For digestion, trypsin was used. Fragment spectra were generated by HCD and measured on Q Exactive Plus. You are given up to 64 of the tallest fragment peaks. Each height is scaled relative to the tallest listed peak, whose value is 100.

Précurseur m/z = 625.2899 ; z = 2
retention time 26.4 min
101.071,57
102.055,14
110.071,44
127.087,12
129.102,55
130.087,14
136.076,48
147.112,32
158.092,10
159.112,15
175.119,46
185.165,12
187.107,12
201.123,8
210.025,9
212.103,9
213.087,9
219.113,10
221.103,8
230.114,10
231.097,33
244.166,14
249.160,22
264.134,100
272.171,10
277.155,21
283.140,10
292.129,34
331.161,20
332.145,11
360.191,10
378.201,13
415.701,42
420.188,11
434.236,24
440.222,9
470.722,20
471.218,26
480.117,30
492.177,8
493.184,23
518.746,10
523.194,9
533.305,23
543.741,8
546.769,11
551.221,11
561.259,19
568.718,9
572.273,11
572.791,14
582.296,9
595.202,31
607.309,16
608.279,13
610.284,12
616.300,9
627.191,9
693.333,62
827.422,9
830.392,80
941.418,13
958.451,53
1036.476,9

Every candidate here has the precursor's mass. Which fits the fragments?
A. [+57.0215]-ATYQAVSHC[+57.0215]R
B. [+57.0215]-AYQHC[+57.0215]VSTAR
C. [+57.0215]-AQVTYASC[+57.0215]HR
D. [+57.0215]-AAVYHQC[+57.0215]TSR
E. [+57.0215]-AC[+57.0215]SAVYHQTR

Selected: B, [+57.0215]-AYQHC[+57.0215]VSTAR. Looking at matched b and y ions, we get 3 for A, 10 for B, 2 for C, 2 for D and 2 for E.

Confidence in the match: fairly confident
Assigned peaks:
a2 264.134
y7 830.392
y6 693.333
a1 101.071
y8 958.451
Y immonium 136.076
y1 175.119
H immonium 110.071
y7++ 415.701
b2 292.129
y8-NH3++ 471.218
y4 434.236
y5 533.305
y8-H2O++ 470.722
y9++ 561.259
internal VS-CO 159.112
y8-NH3 941.418
internal VS 187.107
b3 420.188
y1-NH3 158.092